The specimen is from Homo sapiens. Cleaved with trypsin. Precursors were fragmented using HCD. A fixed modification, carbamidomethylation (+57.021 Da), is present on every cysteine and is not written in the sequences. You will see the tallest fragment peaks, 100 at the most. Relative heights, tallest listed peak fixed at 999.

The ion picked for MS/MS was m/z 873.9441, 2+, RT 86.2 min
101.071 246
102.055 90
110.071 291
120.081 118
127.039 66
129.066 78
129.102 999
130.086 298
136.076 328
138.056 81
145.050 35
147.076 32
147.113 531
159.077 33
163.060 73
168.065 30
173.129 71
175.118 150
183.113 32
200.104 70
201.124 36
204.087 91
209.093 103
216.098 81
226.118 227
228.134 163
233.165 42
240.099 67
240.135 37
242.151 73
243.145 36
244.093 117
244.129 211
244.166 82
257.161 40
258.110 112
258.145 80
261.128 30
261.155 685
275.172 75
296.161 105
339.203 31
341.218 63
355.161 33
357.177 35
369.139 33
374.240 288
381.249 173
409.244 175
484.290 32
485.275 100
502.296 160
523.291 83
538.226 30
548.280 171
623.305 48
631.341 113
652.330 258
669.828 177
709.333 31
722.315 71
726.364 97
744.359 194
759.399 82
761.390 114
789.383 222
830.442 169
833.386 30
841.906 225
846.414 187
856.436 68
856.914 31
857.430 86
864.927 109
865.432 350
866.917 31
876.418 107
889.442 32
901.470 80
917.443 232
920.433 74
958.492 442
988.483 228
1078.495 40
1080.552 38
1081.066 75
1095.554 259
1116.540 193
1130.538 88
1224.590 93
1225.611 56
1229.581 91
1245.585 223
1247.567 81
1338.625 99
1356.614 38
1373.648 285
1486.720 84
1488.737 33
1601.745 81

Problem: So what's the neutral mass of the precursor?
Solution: Neutral mass: 1745.874 Da; formula: (m/z − 1.00728) × 2.

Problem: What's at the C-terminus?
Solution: Lysine, written K.

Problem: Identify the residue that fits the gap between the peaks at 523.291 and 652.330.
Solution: The gap amounts to 129.039; the matching residue is glutamate (E) at residue mass 129.043.

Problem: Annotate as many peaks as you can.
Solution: 101.071 immonium Q, 102.055 immonium E, 110.071 immonium H, 129.066 int GA, 129.102 y1-H2O, 130.086 y1-NH3, 147.113 y1, 200.104 int AQ, 216.098 int NE-CO, 228.134 int LN, 240.099 int QE-H2O, 242.151 int QL, 243.145 y2-H2O, 244.093 int NE, 244.129 y2-NH3, 258.110 int QE, 261.155 y2, 296.161 b3, 341.218 int LLN, 357.177 int LNE, 374.240 y3, 381.249 a4, 409.244 b4, 484.290 y4-H2O, 485.275 y4-NH3, 502.296 y4, 523.291 b5, 548.280 y10^2, 623.305 b12^2, 631.341 y5, 652.330 b6, 669.828 y12^2, 726.364 y13^2, 759.399 y6, 761.390 a7, 789.383 b7, 830.442 y7, 846.414 b8, 864.927 precursor-H2O^2, 865.432 precursor-NH3^2, 901.470 y8, 917.443 b9, 958.492 y9, 988.483 b10, 1095.554 y10, 1116.540 b11, 1224.590 y11, 1245.585 b12, 1338.625 y12, 1356.614 b13-NH3, 1373.648 b13, 1486.720 b14

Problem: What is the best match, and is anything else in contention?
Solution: [Gln->pyro-Glu]-QALLNEHGAAQEQLNK
Match confidence: very high
Not ruled out: none found